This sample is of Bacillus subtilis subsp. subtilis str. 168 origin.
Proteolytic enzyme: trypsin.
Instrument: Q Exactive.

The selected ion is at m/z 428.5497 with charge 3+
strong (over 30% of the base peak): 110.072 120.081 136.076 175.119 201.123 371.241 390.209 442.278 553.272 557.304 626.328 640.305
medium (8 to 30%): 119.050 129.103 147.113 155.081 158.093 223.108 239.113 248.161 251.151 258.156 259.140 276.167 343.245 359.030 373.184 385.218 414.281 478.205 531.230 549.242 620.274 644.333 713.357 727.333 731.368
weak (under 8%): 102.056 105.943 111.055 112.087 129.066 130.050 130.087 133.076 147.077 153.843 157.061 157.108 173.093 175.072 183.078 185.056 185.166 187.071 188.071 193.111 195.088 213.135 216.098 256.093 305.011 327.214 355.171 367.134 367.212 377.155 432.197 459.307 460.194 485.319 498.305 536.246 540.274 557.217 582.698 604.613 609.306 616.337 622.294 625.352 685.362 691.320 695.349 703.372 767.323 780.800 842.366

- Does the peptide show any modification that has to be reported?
  No, none.

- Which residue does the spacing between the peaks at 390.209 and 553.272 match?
  A gap of 163.063 fits tyrosine (Y), residue mass 163.063.

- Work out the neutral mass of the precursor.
  Computed: 1282.627 Da. Method: (m/z − 1.00728) × 3.

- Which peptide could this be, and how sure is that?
  1) RTLADSSYNTR (almost certain)

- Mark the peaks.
  136.076,Y immonium
390.209,y3
557.304,b5
553.272,y4
371.241,b3
442.278,b4
626.328,b6-18
640.305,y5
175.119,y1
276.167,y2
414.281,a4
258.156,b2
373.184,y3-17
343.245,a3
731.368,b7
644.333,b6
713.357,b7-18
727.333,y6
259.140,y2-17
158.093,y1-17
187.071,internal AD
157.061,internal SS-18
112.087,R-17 immonium
216.098,internal NT
703.372,a7
536.246,y4-17
622.294,y5-18
616.337,a6
540.274,b5-17
147.077,internal SS-28
175.072,internal SS
842.366,y7
157.108,y1-18

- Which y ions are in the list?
  y1, y2, y3, y4, y5, y6 and y7.

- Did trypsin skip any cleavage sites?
  The number of missed sites is 1: after R1.

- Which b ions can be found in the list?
  b2, b3, b4, b5, b6 and b7.